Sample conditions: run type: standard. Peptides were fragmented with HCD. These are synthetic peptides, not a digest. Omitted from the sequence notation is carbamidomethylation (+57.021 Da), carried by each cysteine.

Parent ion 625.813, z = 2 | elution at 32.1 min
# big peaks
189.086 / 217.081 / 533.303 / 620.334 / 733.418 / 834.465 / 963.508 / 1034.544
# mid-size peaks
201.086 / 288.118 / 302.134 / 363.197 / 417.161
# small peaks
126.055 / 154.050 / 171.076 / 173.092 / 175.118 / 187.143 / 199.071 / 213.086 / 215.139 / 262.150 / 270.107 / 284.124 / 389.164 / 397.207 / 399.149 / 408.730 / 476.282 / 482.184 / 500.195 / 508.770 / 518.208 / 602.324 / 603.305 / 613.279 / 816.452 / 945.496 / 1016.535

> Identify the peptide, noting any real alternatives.
SEAETLSGLTSR - very high, 99%

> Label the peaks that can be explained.
173.092 int. EA-CO; 175.118 y1; 187.143 int. TL-CO; 189.086 a2; 199.071 b2-H2O; 201.086 int. EA; 215.139 int. TL; 217.081 b2; 262.150 y2; 270.107 b3-H2O; 284.124 int. AET-H2O; 288.118 b3; 302.134 int. AET; 363.197 y3; 389.164 a4; 399.149 b4-H2O; 408.730 y8-H2O++; 417.161 b4; 476.282 y4; 500.195 b5-H2O; 508.770 y10-H2O++; 518.208 b5; 533.303 y5; 602.324 y6-H2O; 603.305 y6-NH3; 613.279 b6-H2O; 620.334 y6; 733.418 y7; 816.452 y8-H2O; 834.465 y8; 945.496 y9-H2O; 963.508 y9; 1016.535 y10-H2O; 1034.544 y10

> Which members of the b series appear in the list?
b2, b3, b4 and b5.